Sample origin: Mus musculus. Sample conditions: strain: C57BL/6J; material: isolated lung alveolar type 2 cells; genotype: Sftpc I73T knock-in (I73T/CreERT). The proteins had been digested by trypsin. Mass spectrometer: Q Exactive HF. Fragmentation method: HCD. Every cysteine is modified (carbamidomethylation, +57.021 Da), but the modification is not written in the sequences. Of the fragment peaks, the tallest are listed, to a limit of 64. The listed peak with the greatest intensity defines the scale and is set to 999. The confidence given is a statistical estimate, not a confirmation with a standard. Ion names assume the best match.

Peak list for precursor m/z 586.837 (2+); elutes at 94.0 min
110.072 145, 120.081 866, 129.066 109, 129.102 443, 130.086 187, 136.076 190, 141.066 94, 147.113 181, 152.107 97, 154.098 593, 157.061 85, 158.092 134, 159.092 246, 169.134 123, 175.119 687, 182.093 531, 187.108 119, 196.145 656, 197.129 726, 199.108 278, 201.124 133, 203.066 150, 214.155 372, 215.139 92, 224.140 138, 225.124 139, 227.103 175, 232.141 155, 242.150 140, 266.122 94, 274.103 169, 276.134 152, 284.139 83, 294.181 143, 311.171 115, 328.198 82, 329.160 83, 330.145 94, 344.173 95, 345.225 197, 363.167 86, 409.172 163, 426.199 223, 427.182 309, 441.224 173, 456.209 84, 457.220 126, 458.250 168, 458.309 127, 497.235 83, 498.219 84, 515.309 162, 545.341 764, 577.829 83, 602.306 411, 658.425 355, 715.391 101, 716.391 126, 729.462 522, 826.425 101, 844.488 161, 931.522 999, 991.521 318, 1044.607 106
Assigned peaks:
931.522,y9
545.341,y5
175.119,y1
729.462,y7
214.155,a2
658.425,y6
427.182,b4-17
426.199,b4-18
345.225,y3
274.103,int SDA
844.488,y8
232.141,y2
242.150,b2
225.124,b2-17
224.140,b2-18
158.092,y1-17
458.309,y4
311.171,b3-18
1044.607,y10
498.219,b5-17
497.235,b5-18
577.829,p-18(2+)
328.198,y3-17
Top candidate: QLSDAISIIGR
Probability: 0.99
PTMs: none; Cleavages seen: 10 of 10; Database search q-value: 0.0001; Protein match: Exportin-2 (Cse1l, Q9ERK4); Protein's organism: Mus musculus; Observed mass: 1171.659 Da; Residues whose order the peaks leave open: none